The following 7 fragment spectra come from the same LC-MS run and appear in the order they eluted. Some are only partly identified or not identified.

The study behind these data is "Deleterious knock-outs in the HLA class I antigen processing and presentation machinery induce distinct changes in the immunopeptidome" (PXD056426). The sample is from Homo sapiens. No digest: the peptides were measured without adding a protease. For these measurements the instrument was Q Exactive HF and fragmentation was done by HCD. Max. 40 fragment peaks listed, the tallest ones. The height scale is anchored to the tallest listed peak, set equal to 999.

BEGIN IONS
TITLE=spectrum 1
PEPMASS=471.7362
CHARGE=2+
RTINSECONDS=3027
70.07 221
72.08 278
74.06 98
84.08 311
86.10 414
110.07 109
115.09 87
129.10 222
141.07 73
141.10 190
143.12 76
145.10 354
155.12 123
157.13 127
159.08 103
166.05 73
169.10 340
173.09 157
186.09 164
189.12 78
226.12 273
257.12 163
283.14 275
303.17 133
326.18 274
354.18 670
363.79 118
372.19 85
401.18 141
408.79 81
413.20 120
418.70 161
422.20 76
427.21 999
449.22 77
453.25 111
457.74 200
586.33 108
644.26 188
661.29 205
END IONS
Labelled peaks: no ion series assigned
Proposed sequence: none found

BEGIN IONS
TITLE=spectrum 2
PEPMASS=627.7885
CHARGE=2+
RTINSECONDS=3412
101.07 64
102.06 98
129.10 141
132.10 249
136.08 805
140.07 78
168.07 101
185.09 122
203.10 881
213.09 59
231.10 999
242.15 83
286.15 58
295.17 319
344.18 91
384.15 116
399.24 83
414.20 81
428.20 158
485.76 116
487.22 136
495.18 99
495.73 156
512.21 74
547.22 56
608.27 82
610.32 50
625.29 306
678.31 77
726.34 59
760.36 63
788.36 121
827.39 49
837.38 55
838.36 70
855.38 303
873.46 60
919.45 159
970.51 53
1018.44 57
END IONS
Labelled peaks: {"132.10": "y1 +L", "295.17": "y2 +Y", "231.10": "b2 +TE", "344.18": "b3 +L", "213.09": "b2-H2O", "203.10": "a2", "242.15": "internal LQ", "101.07": "imm(Q)", "102.06": "imm(E)", "136.08": "imm(Y)"}
Proposed sequence: TELQNMNEYL (medium)

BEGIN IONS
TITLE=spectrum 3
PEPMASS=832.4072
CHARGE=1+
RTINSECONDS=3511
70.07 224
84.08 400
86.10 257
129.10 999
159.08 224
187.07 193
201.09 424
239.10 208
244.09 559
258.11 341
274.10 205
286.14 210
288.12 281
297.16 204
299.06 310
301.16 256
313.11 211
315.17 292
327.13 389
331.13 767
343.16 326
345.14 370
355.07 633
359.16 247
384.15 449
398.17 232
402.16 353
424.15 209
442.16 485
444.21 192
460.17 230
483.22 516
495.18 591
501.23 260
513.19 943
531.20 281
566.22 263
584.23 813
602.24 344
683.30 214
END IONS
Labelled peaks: {"201.09": "b2 +AE", "258.11": "b3 +G", "359.16": "b4 +T", "531.20": "b6 +GD", "602.24": "b7 +A", "398.17": "b5-H2O", "513.19": "b6-H2O", "584.23": "b7-H2O", "683.30": "b8-H2O", "244.09": "internal GDA", "274.10": "internal TGD", "286.14": "internal DAV", "288.12": "internal EGT", "331.13": "internal GTGD", "343.16": "internal GDAV", "345.14": "internal EGTG", "86.10": "imm(L/I)"}
Proposed sequence: AEGTGDAVL (fairly high)
Mods: none

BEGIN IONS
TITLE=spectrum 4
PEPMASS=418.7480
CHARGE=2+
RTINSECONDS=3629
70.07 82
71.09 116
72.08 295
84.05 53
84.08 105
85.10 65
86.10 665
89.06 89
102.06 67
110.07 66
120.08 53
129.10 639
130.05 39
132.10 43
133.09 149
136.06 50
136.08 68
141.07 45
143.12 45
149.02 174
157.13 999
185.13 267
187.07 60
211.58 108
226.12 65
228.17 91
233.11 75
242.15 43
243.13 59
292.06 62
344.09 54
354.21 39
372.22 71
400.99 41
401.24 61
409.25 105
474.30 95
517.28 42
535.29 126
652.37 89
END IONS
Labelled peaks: no ion series assigned
Proposed sequence: unidentified

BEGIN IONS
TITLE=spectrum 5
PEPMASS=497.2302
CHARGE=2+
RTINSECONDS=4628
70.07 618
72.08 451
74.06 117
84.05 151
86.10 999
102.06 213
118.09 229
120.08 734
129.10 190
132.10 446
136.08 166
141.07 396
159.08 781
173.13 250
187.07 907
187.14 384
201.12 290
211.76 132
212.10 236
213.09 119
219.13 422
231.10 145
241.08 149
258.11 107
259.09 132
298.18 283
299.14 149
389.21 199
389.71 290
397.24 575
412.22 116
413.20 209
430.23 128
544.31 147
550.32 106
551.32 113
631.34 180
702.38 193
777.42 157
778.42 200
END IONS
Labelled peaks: no ion series assigned
Proposed sequence: no confident match

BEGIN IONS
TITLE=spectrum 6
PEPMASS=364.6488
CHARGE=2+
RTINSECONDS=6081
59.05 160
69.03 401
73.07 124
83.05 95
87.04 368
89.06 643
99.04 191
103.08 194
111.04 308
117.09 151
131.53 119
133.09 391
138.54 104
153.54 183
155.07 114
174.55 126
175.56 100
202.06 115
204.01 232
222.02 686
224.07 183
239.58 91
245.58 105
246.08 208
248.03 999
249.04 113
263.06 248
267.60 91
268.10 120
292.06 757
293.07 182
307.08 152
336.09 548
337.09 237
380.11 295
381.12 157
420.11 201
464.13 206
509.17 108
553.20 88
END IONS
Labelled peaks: no ion series assigned
Proposed sequence: no reliable match

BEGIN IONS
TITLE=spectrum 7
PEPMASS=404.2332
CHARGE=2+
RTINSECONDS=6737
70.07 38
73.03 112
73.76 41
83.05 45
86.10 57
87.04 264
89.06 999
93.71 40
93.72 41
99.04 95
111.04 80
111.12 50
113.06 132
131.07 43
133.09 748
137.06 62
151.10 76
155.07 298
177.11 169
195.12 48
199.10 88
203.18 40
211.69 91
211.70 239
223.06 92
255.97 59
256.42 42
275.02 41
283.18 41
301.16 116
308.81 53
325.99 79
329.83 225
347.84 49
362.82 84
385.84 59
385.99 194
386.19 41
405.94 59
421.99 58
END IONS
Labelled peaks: no ion series assigned
Proposed sequence: none found